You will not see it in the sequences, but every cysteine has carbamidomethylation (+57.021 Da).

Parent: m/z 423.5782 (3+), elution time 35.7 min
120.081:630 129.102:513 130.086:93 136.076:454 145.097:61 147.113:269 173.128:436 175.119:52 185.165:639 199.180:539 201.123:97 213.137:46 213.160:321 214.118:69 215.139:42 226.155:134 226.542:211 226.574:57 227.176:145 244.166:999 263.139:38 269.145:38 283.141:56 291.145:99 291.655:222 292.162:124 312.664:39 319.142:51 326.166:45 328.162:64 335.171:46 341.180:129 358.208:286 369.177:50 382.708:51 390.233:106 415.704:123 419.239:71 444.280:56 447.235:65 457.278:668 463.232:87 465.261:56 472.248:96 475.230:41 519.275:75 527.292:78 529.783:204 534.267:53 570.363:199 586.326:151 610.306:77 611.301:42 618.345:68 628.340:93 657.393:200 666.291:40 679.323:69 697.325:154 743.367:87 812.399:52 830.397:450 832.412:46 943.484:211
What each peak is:
  147.113 y1 +K
  390.233 y4 +GSV
  527.292 y5 +H
  628.340 y6 +T
  743.367 y7 +D
  830.397 y8 +S
  415.704 y8^2
  943.484 y9 +L
  472.248 y9^2
  213.160 b2 +VL
  129.102 y1-H2O
  130.086 y1-NH3
  185.165 a2
Call: VLILSDTHGSVK, firm, 99%
Mods: none
Error: -0.7 ppm
Bonds covered: 8 of 11
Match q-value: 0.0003
From protein: Phosphoesterase (Ferpe_1562, H9UDN6)
Protein's organism: Fervidobacterium pennivorans
Neutral mass: 1267.713 Da
Order not fixed by the main ion series: V1-L2, G9-V11

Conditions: The biological material was derived from Fervidobacterium pennivorans DSM 9078. Experimental condition: strain: DSM 9078; genome: CP003260. Cleavage enzyme: trypsin. Acquisition was done on Orbitrap Exploris 480.